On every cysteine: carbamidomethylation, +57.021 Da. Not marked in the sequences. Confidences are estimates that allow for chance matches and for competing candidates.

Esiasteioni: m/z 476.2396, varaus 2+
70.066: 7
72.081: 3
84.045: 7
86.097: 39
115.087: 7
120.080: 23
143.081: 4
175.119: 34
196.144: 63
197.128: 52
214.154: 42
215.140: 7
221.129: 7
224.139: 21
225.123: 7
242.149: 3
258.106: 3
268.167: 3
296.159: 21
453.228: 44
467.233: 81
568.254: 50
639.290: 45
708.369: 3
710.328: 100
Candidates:
1. QLAADFMR: almost certain, 99%
Molecular formula: C41H66N12O12S
Calculated mass: 950.4644 Da
Precursor error: +0.3 ppm
Explained intensity: 78%
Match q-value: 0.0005
Source protein: ATP-dependent RNA helicase, specific for 23S rRNA (dbpA, Q88D75)
Neutral mass: 950.465 Da
Peak annotations: 84.045 immonium Q-NH3 | 86.097 immonium L/I | 115.087 int AA-CO | 120.080 immonium F | 143.081 int AA | 175.119 y1+ | 214.154 a2+ | 224.139 b2-H2O+ | 225.123 b2-NH3+ | 242.149 b2+ | 258.106 int AAD | 296.159 b3-NH3+ | 453.228 y3+ | 467.233 prec-H2O++ | 568.254 y4+ | 639.290 y5+ | 710.328 y6+

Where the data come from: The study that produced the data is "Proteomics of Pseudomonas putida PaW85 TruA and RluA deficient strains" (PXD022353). The biological source of the sample is Pseudomonas putida KT2440. Conditions of this sample: strain: PaW85 (KT2440 isogenic); material: whole cells; genotype: wild type; medium: M9 glucose + casamino acids; time: mid-log phase. Digestion of the proteins employed trypsin. The mass spectrometer was LTQ Orbitrap XL.